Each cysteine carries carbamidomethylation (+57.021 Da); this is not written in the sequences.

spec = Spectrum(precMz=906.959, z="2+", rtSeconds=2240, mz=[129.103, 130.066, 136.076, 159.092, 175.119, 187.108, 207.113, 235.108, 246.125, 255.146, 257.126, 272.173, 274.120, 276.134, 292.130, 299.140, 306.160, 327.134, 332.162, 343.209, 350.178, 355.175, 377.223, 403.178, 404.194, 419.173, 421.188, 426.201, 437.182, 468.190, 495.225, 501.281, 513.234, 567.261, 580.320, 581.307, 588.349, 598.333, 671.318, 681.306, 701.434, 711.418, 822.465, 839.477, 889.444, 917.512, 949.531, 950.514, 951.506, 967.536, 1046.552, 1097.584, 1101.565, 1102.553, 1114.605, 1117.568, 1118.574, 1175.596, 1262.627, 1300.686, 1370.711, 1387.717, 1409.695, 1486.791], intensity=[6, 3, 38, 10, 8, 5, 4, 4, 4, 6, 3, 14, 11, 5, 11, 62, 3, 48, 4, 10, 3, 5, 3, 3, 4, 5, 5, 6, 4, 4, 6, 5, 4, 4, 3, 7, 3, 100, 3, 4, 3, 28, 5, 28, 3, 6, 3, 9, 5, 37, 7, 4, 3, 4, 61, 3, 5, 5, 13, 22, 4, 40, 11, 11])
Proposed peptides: {"YYVSWFQQLPGTAPR": "very high"}
Formula: C87H121N21O22
Explained intensity: 81%
Bond coverage: 12 of 14
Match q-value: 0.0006
Order taken from the database: G11-T12
Explained peaks: y(6) = 598.333 | a(2) = 299.140 | y(10) = 1114.605 | b(2) = 327.134 | y(12) = 1387.717 | imm. Y = 136.076 | y(9) = 967.536 | y(7) = 711.418 | y(8) = 839.477 | y(11) = 1300.686 | y(2) = 272.173 | int. SW = 274.120 | y(13) = 1486.791 | imm. W = 159.092 | y(3) = 343.209 | y(9)-17 = 950.514 | y(1) = 175.119 | y(6)-17 = 581.307 | b(3) = 426.201 | y(2)-17 = 255.146 | b(4)-18 = 495.225 | y(5) = 501.281 | int. VS = 187.108 | int. FQ = 276.134 | int. SWF = 421.188 | int. FQQ = 404.194 | int. SW-28 = 246.125 | b(4) = 513.234 | b(5)-18 = 681.306 | y(10)-17 = 1097.584 | y(9)-18 = 949.531 | y(6)-18 = 580.320 | int. QQ = 257.126 | int. SWF-18 = 403.178

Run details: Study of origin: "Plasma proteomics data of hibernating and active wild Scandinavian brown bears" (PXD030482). In terms of species, the sample is from Ursus arctos arctos. Recorded for this sample: material: blood plasma (EDTA); extract: 50K MWCO filter permeate. Digestion of the proteins employed trypsin. Tandem mass spectra were obtained on Q Exactive HF by means of HCD fragmentation.